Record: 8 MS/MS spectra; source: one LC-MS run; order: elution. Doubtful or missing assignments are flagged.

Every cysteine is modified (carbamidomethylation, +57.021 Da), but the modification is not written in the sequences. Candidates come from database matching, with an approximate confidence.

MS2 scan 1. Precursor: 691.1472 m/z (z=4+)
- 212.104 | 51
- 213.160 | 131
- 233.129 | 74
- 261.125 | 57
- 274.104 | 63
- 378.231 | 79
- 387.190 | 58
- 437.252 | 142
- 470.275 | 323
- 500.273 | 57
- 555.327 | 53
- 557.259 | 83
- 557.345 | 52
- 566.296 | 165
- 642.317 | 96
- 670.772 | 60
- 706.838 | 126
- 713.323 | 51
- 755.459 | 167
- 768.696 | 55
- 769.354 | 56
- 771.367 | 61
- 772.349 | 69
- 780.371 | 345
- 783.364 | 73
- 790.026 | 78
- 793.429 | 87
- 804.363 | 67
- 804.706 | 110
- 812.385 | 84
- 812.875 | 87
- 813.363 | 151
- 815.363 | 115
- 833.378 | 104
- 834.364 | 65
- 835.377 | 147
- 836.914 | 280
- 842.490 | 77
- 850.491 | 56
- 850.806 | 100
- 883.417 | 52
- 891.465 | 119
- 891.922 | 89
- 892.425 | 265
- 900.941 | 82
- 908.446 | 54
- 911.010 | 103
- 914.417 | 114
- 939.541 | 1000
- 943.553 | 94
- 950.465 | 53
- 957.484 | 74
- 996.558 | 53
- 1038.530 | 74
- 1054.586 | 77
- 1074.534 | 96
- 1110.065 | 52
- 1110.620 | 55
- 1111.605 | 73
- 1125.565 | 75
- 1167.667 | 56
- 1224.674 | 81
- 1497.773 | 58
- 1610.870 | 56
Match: VLGDTLLTKPVEISADGLPSPNQLKR - 0.90
Elemental formula: C122H209N33O39; Order taken from the database: V1-L2, G3-A15, G17-L18, P21-R26
Annotated peaks: {"213.160": "b(2)", "274.104": "internal GDT", "378.231": "y(6)++", "387.190": "internal LGDT", "470.275": "y(8)++", "555.327": "y(10)++", "755.459": "y(6)", "842.490": "y(7)", "939.541": "y(8)", "1224.674": "y(11)"}

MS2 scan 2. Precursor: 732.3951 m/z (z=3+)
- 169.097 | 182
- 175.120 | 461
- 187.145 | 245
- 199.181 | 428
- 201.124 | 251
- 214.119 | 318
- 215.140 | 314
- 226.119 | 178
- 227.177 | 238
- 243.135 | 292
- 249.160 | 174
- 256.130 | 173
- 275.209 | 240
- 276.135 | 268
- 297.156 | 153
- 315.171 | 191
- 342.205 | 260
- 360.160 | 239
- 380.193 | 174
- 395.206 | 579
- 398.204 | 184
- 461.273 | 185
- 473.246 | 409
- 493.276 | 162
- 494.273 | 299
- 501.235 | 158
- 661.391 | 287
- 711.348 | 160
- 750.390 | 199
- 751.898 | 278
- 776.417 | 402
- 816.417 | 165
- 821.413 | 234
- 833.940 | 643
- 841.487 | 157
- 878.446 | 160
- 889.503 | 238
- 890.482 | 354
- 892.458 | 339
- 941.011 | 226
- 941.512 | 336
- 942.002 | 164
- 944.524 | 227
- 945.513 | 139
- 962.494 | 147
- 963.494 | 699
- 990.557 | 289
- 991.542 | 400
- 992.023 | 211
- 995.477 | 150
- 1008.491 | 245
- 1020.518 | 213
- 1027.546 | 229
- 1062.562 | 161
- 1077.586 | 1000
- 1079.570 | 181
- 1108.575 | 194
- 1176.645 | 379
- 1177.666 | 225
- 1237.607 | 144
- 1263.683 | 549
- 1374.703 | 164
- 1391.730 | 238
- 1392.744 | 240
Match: no reliable match

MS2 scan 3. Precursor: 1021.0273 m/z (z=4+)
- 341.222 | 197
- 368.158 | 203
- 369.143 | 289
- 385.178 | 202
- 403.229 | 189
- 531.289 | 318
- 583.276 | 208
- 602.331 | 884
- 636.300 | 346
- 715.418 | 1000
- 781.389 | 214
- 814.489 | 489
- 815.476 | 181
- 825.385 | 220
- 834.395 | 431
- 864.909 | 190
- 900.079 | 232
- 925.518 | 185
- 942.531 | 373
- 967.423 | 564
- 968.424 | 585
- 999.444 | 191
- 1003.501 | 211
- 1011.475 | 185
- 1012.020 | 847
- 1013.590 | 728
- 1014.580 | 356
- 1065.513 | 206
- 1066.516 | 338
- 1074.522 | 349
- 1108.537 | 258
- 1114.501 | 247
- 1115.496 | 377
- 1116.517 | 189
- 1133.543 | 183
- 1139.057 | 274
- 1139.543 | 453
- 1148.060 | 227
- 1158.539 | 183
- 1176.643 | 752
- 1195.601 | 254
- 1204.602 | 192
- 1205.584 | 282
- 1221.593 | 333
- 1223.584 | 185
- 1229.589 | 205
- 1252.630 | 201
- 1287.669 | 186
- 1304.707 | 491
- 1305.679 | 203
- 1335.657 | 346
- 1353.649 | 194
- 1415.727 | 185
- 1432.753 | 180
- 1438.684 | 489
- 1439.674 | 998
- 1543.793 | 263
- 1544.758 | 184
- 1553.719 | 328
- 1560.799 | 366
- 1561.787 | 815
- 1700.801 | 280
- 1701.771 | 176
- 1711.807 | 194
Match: QQELTALYQM[Oxidation]QHLQYQQFLIQQQYAQVLAQQQK - 0.90
Elemental formula: C182H282N50O55S; Order taken from the database: Q1-Q14, Y15-Q17, Q31-K33
Annotated peaks: {"341.222": "internal QVL", "368.158": "b(3)-H2O", "369.143": "b(3)-NH3", "403.229": "y(3)", "531.289": "y(4)", "583.276": "b(5)-NH3", "602.331": "y(5)", "715.418": "y(6)", "814.489": "y(7)", "864.909": "b(14)++", "925.518": "y(8)-NH3", "942.531": "y(8)", "1013.590": "y(9)", "1065.513": "b(17)-H2O++", "1074.522": "b(17)++", "1139.057": "b(18)-H2O++", "1139.543": "b(18)-NH3++", "1148.060": "b(18)++", "1176.643": "y(10)", "1195.601": "b(19)-H2O++", "1204.602": "b(19)++", "1205.584": "b(10)-NH3", "1252.630": "b(20)-NH3++", "1287.669": "y(11)-NH3", "1304.707": "y(11)", "1415.727": "y(12)-NH3", "1432.753": "y(12)", "1543.793": "y(13)-NH3", "1560.799": "y(13)", "1561.787": "b(25)-NH3++", "1711.807": "b(14)-NH3"}

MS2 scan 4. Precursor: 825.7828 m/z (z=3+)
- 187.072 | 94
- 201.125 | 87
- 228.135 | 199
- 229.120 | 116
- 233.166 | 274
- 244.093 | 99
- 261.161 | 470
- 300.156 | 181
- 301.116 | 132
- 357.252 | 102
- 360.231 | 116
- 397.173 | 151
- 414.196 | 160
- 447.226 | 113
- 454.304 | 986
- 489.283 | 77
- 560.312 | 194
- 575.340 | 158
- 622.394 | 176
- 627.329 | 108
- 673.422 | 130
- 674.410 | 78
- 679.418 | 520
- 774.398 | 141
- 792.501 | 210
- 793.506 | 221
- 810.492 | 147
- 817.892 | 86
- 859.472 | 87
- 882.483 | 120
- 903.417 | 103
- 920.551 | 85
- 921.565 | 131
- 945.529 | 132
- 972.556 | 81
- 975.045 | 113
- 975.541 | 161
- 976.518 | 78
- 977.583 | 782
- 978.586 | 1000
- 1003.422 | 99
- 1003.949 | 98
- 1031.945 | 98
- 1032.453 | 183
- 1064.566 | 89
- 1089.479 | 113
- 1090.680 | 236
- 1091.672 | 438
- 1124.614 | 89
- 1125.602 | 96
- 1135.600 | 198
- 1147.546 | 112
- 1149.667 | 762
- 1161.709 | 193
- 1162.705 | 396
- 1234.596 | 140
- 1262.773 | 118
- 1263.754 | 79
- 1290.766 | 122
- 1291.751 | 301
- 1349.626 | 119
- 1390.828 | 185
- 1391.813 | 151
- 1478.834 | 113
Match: INEGIGQGDLSELPELHALTAGLK - 0.90
Elemental formula: C108H179N29O37; Order taken from the database: I1-N2, E3-G4, G6-Q7, G8-L10, P14-L16, A18-K24
Annotated peaks: {"228.135": "b(2)", "397.173": "b(4)-NH3", "414.196": "b(4)", "575.340": "y(11)++", "673.422": "y(7)", "810.492": "y(8)", "882.483": "y(17)++", "975.045": "y(19)++", "975.541": "y(19)++ iso1", "1124.614": "y(22)++", "1149.667": "y(11)", "1262.773": "y(12)", "1391.813": "y(13)", "1478.834": "y(14)"}
Further peaks fit a co-eluting peptide: LFVEALGQIGPAPPLK, charge 2, m/z 825.49; its peaks: b(2) 261.161, y(3) 357.252, b(3) 360.231, y(4) 454.304, b(5) 560.312, y(6) 622.394, y(7) 679.418, y(8) 792.501, y(10) 977.583, y(12) 1161.709

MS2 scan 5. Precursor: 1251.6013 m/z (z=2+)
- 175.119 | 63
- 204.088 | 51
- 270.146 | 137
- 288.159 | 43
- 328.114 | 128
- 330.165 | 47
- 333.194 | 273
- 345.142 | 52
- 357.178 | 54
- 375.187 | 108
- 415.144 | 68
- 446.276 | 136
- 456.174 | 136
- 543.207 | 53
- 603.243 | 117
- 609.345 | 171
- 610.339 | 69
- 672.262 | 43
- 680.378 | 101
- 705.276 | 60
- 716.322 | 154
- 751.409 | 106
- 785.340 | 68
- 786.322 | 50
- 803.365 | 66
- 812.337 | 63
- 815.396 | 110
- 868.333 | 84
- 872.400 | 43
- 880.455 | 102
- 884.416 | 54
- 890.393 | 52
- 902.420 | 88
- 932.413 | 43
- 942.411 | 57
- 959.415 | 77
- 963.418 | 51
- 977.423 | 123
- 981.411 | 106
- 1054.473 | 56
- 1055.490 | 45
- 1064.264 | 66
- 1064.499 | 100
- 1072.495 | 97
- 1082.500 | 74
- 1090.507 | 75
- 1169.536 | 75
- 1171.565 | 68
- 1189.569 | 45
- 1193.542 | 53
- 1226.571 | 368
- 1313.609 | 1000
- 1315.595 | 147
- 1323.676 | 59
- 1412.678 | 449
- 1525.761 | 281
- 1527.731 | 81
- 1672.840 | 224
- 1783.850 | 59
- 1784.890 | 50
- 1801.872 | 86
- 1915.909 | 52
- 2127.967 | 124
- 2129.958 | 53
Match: SSLSPDDQFLVSGSSDEAAYIWK - 0.99
Elemental formula: C111H164N26O40; Order taken from the database: S1-L3, P5-D6, D7-Q8, S15-D16, W22-K23
Annotated peaks: {"270.146": "b(3)-H2O", "288.159": "b(3)", "328.114": "internal PDD", "333.194": "y(2)", "357.178": "b(4)-H2O", "375.187": "b(4)", "415.144": "internal SPDD", "446.276": "y(3)", "456.174": "internal PDDQ", "603.243": "internal PDDQF", "609.345": "y(4)", "680.378": "y(5)", "716.322": "internal PDDQFL", "751.409": "y(6)", "812.337": "b(8)-H2O", "880.455": "y(7)", "959.415": "b(9)-H2O", "977.423": "b(9)", "1055.490": "y(19)-H2O++", "1064.499": "y(19)++", "1072.495": "b(10)-H2O", "1082.500": "y(9)", "1090.507": "b(10)", "1169.536": "y(10)", "1171.565": "b(11)-H2O", "1189.569": "b(11)", "1226.571": "y(11)", "1313.609": "y(12)", "1315.595": "b(13)-H2O", "1412.678": "y(13)", "1525.761": "y(14)", "1672.840": "y(15)", "1783.850": "y(16)-NH3", "1915.909": "y(17)", "2127.967": "y(19)"}

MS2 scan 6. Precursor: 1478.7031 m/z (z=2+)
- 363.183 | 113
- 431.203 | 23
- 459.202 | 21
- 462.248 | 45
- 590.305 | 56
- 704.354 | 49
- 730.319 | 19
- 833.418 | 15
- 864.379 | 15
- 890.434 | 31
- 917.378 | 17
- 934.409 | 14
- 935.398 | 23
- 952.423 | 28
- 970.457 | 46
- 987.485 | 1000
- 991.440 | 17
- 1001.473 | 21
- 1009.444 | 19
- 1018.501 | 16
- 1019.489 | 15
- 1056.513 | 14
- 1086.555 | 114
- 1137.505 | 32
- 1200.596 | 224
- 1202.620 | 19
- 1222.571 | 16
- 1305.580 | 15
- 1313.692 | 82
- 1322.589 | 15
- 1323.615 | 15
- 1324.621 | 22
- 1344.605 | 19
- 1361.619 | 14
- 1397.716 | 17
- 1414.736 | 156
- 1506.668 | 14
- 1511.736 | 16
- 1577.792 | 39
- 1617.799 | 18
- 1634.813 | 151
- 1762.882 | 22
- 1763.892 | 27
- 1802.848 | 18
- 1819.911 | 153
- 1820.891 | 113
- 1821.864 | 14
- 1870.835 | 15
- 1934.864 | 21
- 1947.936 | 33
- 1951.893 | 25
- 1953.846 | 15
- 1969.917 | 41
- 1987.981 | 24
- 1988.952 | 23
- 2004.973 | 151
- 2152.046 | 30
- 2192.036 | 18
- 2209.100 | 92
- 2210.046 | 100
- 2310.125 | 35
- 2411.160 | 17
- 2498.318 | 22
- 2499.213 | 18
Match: ASNWSTTGFGQGQGYTINVPWNQVGMR - 0.99
Elemental formula: C130H190N38O40S; Order taken from the database: A1-W4, G25-R27
Annotated peaks: {"363.183": "y(3)", "431.203": "a(4)", "459.202": "b(4)", "462.248": "y(4)", "590.305": "y(5)", "704.354": "y(6)", "730.319": "b(7)-H2O", "890.434": "y(7)", "934.409": "b(9)-H2O", "935.398": "b(9)-NH3", "952.423": "b(9)", "970.457": "y(8)-NH3", "987.485": "y(8)", "991.440": "b(10)-H2O", "1009.444": "b(10)", "1086.555": "y(9)", "1137.505": "b(11)", "1200.596": "y(10)", "1313.692": "y(11)", "1322.589": "b(13)", "1397.716": "y(12)-NH3", "1414.736": "y(12)", "1577.792": "y(13)", "1617.799": "y(14)-NH3", "1634.813": "y(14)", "1762.882": "y(15)", "1763.892": "y(15) iso1", "1802.848": "y(16)-NH3", "1819.911": "y(16)", "1870.835": "b(18)", "1947.936": "y(17)", "1951.893": "b(19)-H2O", "1969.917": "b(19)", "1987.981": "y(18)-NH3", "2004.973": "y(18)", "2152.046": "y(19)", "2192.036": "y(20)-NH3", "2209.100": "y(20)", "2310.125": "y(21)", "2411.160": "y(22)"}

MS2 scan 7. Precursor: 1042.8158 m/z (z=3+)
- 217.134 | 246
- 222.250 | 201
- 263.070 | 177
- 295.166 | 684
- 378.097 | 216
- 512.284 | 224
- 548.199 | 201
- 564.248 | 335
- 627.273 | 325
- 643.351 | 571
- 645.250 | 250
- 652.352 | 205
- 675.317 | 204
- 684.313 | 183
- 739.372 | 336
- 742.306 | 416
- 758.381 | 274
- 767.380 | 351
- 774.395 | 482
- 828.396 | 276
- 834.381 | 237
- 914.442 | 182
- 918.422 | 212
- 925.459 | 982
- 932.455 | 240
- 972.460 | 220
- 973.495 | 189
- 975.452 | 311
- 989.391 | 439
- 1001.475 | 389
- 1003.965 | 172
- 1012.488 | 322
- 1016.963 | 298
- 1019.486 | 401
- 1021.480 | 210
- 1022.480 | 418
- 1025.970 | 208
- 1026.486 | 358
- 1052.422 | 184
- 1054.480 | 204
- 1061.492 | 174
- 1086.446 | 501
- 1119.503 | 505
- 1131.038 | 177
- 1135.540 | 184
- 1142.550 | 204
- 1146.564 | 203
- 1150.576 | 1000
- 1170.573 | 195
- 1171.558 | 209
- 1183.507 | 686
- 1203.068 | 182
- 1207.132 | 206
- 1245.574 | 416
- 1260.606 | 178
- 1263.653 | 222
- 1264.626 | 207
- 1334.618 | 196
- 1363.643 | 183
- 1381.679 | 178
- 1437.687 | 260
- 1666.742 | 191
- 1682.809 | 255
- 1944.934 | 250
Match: FDPFGPIGTSPPGPNPDHLPPPGYDDM[Oxidation]YL - 0.90
Elemental formula: C145H200N32O44S; Order taken from the database: F1-G5, P6-T9, P11-L19, P22-G23, Y24-M27, Y28-L29
Annotated peaks: {"295.166": "y(2)", "378.097": "internal DDM[Oxidation]", "548.199": "internal PGYDD", "564.248": "b(5)", "645.250": "internal PPGYDD", "914.442": "b(9)-H2O", "932.455": "b(9)", "989.391": "y(8)", "1001.475": "b(10)-H2O", "1012.488": "b(20)-NH3++", "1019.486": "b(10)", "1021.480": "precursor-CH4SO+++", "1022.480": "y(19)-CH4SO++", "1054.480": "y(19)++", "1086.446": "y(9)", "1119.503": "y(10)-CH4SO", "1146.564": "b(23)++", "1183.507": "y(10)", "1334.618": "b(26)-NH3++"}

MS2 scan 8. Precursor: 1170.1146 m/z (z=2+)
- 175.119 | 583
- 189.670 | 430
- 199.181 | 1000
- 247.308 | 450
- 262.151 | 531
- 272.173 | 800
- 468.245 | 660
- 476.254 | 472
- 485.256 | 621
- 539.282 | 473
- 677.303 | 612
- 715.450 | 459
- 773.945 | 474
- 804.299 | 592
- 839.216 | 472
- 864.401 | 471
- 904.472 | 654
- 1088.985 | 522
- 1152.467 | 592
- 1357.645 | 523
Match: unidentified

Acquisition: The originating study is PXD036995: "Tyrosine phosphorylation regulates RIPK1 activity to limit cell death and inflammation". The sample derives from Homo sapiens. Experimental condition: strain: HEK293T; material: cells; genotype: overexpression of Flag-tagged human RIPK1; treatment: anti-Flag pull-down of Flag-RIPK1; extract: anti-Flag immunoprecipitate, in-gel tryptic digest. Cleaved with trypsin. Instrument and fragmentation method: Orbitrap Fusion, HCD.